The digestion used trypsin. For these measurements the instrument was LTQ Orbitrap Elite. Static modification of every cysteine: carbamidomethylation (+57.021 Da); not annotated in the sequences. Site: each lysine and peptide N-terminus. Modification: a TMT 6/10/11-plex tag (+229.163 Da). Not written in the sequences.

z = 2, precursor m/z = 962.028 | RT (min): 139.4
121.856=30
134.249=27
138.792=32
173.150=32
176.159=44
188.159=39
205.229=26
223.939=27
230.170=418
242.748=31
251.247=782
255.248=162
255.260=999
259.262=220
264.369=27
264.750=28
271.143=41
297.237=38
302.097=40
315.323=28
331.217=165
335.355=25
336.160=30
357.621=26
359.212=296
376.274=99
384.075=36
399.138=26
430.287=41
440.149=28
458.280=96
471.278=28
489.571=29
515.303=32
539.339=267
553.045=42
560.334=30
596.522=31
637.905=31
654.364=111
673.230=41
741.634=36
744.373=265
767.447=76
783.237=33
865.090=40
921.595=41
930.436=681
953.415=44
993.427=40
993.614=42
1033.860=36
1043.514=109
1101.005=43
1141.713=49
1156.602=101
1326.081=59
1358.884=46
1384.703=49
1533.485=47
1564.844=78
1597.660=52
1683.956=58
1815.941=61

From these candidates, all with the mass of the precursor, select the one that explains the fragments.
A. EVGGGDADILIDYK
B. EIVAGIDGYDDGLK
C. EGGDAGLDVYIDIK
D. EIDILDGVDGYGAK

Answer: A
The counts of b and y ions that match are 14 for A, 3 for B, 4 for C and 3 for D.

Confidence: near certain, 99%
Matched peaks:
930.44 b8
230.17 cleaved tag
359.21 b1
539.34 y2
744.37 b6
331.22 a1
654.36 y3
1043.51 b9
1156.60 b10
376.27 y1
458.28 b2
1564.84 y13
767.45 y4
1384.70 b12
993.61 y6
430.29 a2
302.10 int(DAD)
515.30 b3